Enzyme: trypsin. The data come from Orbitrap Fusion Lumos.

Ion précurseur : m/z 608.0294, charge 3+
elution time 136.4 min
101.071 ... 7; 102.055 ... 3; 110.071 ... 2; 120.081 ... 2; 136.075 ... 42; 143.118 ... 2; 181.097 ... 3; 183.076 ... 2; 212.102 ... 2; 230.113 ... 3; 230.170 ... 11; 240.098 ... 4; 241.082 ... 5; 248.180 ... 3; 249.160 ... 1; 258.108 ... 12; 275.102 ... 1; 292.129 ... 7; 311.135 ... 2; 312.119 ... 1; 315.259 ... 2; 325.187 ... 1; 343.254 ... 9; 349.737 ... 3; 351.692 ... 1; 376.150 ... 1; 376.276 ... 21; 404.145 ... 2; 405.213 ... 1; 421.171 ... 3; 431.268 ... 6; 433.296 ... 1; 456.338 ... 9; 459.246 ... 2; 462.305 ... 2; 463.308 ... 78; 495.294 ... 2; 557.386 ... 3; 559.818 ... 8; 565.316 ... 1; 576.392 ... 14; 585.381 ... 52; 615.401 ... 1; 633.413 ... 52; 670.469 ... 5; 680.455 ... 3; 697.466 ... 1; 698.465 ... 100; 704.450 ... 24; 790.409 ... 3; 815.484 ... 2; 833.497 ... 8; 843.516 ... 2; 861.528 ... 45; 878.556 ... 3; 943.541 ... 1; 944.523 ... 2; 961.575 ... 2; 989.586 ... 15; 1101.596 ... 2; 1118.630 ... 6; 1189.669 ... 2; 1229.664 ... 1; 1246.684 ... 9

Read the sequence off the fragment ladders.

The precursor at m/z 608.0294 with charge 3+ has a neutral mass of 1821.066 Da.

y ladder from the C-terminus, baseline water + proton = 19.018:
y1 376.276: +357.258 = K(+229.16)
y2 463.308: +87.032 = S
y3 576.392: +113.084 = L/I
y4 633.413: +57.021 = G
y5 704.450: +71.037 = A
y6 833.497: +129.047 = E
End of the y ladder to MH+: 988.58 = residues left unassigned

b ladder from the N-terminus, baseline proton = 1.007:
b1 343.254: +342.247 = L/I with the terminal +229.16
b2 456.338: +113.084 = L/I
b3 585.381: +129.043 = E
b4 698.465: +113.084 = L/I
b5 861.528: +163.063 = Y
b6 989.586: +128.058 = Q
b7 1118.630: +129.044 = E
b8 1189.669: +71.039 = A
b9 1246.684: +57.015 = G
Taking water and the last b ion from MH+ leaves 557.38 = residues left unassigned

This spectrum was matched to (+229.16)-LIELYQEAGISK(+229.16), which has a computed mass of 1821.065 Da. Caveat: nothing in these steps tells L from I.

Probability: 99%
Fragment assignments:
101.071	imm Q
102.055	imm E
136.075	imm Y
230.113	QE-CO internal
230.170	intact tag
240.098	QE-H2O internal
258.108	QE internal
292.129	YQ internal
315.259	a1
343.254	b1
376.276	y1
405.213	LYQ internal
421.171	YQE internal
456.338	b2
463.308	y2
557.386	a3
576.392	y3
585.381	b3
615.401	y4-H2O
633.413	y4
670.469	a4
680.455	b4-H2O
698.465	b4
704.450	y5
815.484	y6-H2O
833.497	y6
843.516	b5-H2O
861.528	b5
943.541	y7-H2O
944.523	y7-NH3
989.586	b6
1101.596	b7-NH3
1118.630	b7
1189.669	b8
1229.664	b9-NH3
1246.684	b9